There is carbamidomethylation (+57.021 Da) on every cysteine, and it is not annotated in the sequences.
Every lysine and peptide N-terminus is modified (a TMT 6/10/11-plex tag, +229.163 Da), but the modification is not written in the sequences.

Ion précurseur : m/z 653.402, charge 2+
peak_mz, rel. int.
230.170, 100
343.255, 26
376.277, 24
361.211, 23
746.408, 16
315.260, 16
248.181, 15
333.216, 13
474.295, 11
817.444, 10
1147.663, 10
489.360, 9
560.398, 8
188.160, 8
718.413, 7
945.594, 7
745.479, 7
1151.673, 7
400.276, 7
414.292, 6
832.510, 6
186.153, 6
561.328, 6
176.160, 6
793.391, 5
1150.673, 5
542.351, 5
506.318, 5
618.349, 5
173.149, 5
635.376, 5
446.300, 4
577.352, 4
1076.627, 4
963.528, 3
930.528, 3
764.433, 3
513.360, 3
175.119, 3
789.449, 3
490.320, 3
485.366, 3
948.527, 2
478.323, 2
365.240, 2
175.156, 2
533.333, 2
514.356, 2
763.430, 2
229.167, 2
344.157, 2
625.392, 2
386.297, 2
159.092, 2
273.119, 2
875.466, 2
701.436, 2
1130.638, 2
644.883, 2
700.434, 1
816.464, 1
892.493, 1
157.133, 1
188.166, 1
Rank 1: MLSGQALK [firm]
Mods: only the fixed ones | Formula: C52[13C]8H106N12[15N]2O15S | Calculated mass: 1304.7892 Da | Share of listed intensity explained: 58% | Backbone bonds with an ion: 7 of 7 | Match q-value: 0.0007 | Precursor neutral mass: 1304.789 Da | Order taken from the database: none
Identified fragments: 376.277: y1 | 489.360: y2 | 560.398: y3 | 745.479: y5 | 832.510: y6 | 945.594: y7 | 361.211: b1 | 474.295: b2 | 561.328: b3 | 618.349: b4 | 746.408: b5 | 817.444: b6 | 930.528: b7 | 333.216: a1 | 446.300: a2 | 533.333: a3 | 718.413: a5 | 789.449: a6 | 273.119: internal SGQ | 344.157: internal SGQA | 230.170: intact tag

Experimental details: Organism(s): Rattus norvegicus. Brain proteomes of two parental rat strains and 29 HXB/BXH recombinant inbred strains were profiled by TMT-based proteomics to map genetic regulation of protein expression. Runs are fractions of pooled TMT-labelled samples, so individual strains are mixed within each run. Experimental condition: material: whole brain. Proteins were subjected to digestion with trypsin. Spectra were acquired by HCD fragmentation; the instrument was Orbitrap Fusion.